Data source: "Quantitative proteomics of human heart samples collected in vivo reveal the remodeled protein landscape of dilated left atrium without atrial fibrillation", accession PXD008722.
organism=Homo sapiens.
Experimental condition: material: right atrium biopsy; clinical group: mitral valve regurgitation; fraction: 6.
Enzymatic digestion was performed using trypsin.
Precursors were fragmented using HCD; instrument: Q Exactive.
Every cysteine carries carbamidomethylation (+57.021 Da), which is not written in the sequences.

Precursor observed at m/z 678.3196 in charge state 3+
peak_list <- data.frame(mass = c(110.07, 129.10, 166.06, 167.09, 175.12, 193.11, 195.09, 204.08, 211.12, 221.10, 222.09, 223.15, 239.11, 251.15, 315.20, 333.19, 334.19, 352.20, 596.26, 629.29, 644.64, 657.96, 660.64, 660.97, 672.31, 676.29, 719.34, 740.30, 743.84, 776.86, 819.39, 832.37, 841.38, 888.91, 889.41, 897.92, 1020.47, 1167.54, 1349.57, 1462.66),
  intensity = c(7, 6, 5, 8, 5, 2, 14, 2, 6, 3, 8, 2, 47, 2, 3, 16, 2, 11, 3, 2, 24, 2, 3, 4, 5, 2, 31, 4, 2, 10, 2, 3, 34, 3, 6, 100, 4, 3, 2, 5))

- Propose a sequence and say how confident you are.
  THLEN[Deamidated]NRFGGSGSQVDSAR
Probability correct: 99%

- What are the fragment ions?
  imm H = 110.07, y1+ = 175.12, a2+ = 211.12, b2-H2O+ = 221.10, internal HL-CO = 223.15, b2+ = 239.11, internal HL = 251.15, y3+ = 333.19, b3-H2O+ = 334.19, b3+ = 352.20, b5+ = 596.26, y18+++ = 644.64, p-H2O+++ = 672.31, y14++ = 719.34, b14++ = 743.84, y15++ = 776.86, y8+ = 819.39, y16-H2O++ = 832.37, y16++ = 841.38, y17-H2O++ = 888.91, y17-H2O++ 13C = 889.41, y17++ = 897.92, y11+ = 1020.47, y12+ = 1167.54